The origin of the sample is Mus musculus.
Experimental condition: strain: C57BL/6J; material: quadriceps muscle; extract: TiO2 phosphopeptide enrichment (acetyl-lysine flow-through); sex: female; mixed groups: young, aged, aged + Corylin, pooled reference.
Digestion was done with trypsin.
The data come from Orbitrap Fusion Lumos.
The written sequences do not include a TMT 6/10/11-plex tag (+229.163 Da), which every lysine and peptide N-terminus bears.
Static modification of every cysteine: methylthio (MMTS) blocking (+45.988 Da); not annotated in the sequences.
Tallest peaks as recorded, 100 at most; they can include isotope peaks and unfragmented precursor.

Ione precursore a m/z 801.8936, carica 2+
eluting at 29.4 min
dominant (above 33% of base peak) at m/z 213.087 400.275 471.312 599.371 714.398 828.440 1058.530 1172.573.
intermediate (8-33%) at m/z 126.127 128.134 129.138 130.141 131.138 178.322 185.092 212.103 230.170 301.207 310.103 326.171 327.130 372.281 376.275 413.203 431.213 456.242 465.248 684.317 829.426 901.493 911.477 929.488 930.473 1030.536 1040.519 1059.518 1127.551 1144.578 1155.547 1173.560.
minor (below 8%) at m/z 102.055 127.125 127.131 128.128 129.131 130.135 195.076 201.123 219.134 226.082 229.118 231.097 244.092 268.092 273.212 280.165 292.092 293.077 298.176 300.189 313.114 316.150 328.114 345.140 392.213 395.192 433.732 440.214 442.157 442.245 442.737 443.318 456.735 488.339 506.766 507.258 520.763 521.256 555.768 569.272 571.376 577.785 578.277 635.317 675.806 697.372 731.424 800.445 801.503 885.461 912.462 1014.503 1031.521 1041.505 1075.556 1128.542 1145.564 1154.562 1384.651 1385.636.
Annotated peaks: 102.055: immonium E; 126.127: reporter; 127.125: reporter; 127.131: reporter; 128.128: reporter; 128.134: reporter; 129.131: reporter; 129.138: reporter; 130.135: reporter; 130.141: reporter; 131.138: reporter; 185.092: internal PD-CO; 201.123: y2-H2O; 212.103: internal NP; 213.087: internal PD; 219.134: y2; 229.118: internal DL; 230.170: tag ion; 231.097: internal TE; 244.092: internal QD; 273.212: a1; 301.207: b1; 316.150: y3-H2O; 326.171: internal PDL; 327.130: internal NPD; 345.140: internal NTE; 372.281: a2; 400.275: b2; 413.203: y4-H2O; 431.213: y4; 440.214: internal NPDL; 443.318: a3; 471.312: b3; 571.376: a4; 599.371: b4; 697.372: b5-NH3; 714.398: b5; 800.445: a6; 828.440: b6; 901.493: a7; 911.477: b7-H2O; 912.462: b7-NH3; 929.488: b7; 1030.536: a8; 1040.519: b8-H2O; 1041.505: b8-NH3; 1058.530: b8; 1144.578: a9; 1154.562: b9-H2O; 1155.547: b9-NH3; 1172.573: b9; 1384.651: b11
Match: AVAQDNTENPDLS
How sure: high, 99%
PTMs: only the fixed ones; Calculated mass: 1601.7736 Da; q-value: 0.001; Organism: Mus musculus; Measured neutral mass: 1601.773 Da; Specificity: one end was not made by the enzyme; Residues whose order the peaks leave open: P10-D11, L12-S13